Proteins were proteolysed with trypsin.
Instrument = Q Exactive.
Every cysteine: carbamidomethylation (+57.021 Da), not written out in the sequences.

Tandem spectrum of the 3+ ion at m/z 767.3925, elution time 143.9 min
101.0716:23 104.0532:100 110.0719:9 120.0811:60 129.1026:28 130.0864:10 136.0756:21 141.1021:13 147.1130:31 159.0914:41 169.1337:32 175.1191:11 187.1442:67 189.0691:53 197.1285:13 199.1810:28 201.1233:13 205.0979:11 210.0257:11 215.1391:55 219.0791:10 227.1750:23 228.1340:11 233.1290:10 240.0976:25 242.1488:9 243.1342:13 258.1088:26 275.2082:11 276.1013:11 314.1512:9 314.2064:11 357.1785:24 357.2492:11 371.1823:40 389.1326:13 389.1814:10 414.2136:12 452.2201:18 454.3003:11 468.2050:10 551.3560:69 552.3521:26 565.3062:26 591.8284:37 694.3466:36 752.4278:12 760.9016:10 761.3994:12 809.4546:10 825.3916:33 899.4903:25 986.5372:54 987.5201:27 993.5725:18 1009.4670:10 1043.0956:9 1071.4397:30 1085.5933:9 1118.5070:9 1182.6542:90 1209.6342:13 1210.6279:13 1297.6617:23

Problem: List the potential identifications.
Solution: MGMSIIEQLDPVSFSNYLKK 99%

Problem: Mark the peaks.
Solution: 147.1130: y1 +K; 275.2082: y2 +K; 551.3560: y4 +YL; 752.4278: y6 +SN; 899.4903: y7 +F; 986.5372: y8 +S; 1085.5933: y9 +V; 1182.6542: y10 +P; 591.8284: y10^2; 1297.6617: y11 +D; 189.0691: b2 +MG; 1118.5070: b10; 129.1026: y1-H2O; 130.0864: y1-NH3; 760.9016: y13-H2O^2; 389.1326: b4-H2O; 761.3994: prec-H2O^3; 169.1337: int PV-CO; 197.1285: int PV; 199.1810: int II-CO; 201.1233: int SI; 215.1391: int IE-CO; 219.0791: int MS; 227.1750: int II; 240.0976: int EQ-H2O; 242.1488: int QL; 243.1342: int IE; 258.1088: int EQ; 276.1013: int GMS; 314.2064: int SII; 357.1785: int QLD; 101.0716: Q immonium; 104.0532: M immonium; 120.0811: F immonium; 136.0756: Y immonium

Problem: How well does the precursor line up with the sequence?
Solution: Against the calculated m/z of 767.3937, the error is -1.5 ppm.

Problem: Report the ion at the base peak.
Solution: The signal at m/z 104.0532 is annotated M immonium: the immonium ion of methionine.

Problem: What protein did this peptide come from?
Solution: Protein MEMO1 (MEMO1, Q9Y316), residues 219 to 238.